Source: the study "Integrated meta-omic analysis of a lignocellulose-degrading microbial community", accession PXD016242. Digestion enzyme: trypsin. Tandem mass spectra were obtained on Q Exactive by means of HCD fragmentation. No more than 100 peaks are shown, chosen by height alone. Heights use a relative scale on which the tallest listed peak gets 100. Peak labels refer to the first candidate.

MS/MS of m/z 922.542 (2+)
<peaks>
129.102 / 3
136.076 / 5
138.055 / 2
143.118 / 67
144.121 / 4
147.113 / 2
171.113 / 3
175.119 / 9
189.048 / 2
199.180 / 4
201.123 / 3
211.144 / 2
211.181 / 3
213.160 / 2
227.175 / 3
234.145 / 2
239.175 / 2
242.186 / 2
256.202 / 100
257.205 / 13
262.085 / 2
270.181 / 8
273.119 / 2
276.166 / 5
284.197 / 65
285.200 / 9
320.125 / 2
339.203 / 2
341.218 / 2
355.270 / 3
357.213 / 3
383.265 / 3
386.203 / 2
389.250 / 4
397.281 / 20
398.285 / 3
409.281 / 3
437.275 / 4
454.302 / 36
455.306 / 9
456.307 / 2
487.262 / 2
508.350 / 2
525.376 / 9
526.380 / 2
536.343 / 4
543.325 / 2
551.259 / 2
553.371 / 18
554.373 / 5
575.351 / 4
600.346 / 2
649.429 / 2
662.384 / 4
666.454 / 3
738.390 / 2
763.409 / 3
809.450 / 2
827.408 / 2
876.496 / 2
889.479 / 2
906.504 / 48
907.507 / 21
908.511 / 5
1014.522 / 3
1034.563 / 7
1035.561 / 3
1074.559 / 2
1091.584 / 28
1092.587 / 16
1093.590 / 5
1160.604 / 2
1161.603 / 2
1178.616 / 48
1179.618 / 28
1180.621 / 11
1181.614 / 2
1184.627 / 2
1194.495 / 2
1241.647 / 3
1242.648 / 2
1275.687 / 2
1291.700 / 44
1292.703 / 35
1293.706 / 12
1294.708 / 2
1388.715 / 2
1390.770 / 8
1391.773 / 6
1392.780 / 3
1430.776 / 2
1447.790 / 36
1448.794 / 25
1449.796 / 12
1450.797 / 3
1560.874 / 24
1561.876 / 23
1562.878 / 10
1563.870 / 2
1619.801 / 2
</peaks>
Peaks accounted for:
  175.119 y1+ +R
  276.166 y2+ +T
  389.250 y3+ +L
  575.351 y5+ +SV
  662.384 y6+ +S
  809.450 y7+ +F
  906.504 y8+ +P
  1034.563 y9+ +Q
  1091.584 y10+ +G
  1178.616 y11+ +S
  1291.700 y12+ +L
  1390.770 y13+ +V
  1447.790 y14+ +G
  1560.874 y15+ +L
  171.113 b1+ +[Carbamidomethyl]-L
  284.197 b2+ +L
  397.281 b3+ +L
  454.302 b4+ +G
  553.371 b5+ +V
  666.454 b6+ +L
  889.479 y8-NH3+
  1074.559 y10-NH3+
  1160.604 y11-H2O+
  1430.776 y14-NH3+
  143.118 a1+
  256.202 a2+
  525.376 a5+
  199.180 int. LL-CO
  201.123 int. LS
  213.160 int. VL
  227.175 int. LL
  270.181 int. LGV
  273.119 int. SGQ
  357.213 int. GVLS
  383.265 int. LLGV
  386.203 int. LSGQ
  144.121 a1+ isotope
  257.205 a2+ isotope
  285.200 b2+ isotope
  398.285 b3+ isotope
  455.306 b4+ isotope
  456.307 b4+ 2nd isotope
  526.380 a5+ isotope
  554.373 b5+ isotope
  907.507 y8+ isotope
  908.511 y8+ 2nd isotope
  1035.561 y9+ isotope
  1092.587 y10+ isotope
  1093.590 y10+ 2nd isotope
  1161.603 y11-H2O+ isotope
  1179.618 y11+ isotope
  1180.621 y11+ 2nd isotope
  1181.614 y11+ 3rd isotope
  1292.703 y12+ isotope
  1293.706 y12+ 2nd isotope
  1294.708 y12+ 3rd isotope
  1391.773 y13+ isotope
  1392.780 y13+ 2nd isotope
  1448.794 y14+ isotope
  1449.796 y14+ 2nd isotope
  1450.797 y14+ 3rd isotope
  1561.876 y15+ isotope
  1562.878 y15+ 2nd isotope
  1563.870 y15+ 3rd isotope
Peptide call: [Carbamidomethyl]-LLLGVLSGQPFSSVLTR
Probability correct: 0.80
Neutral mass: 1843.069 Da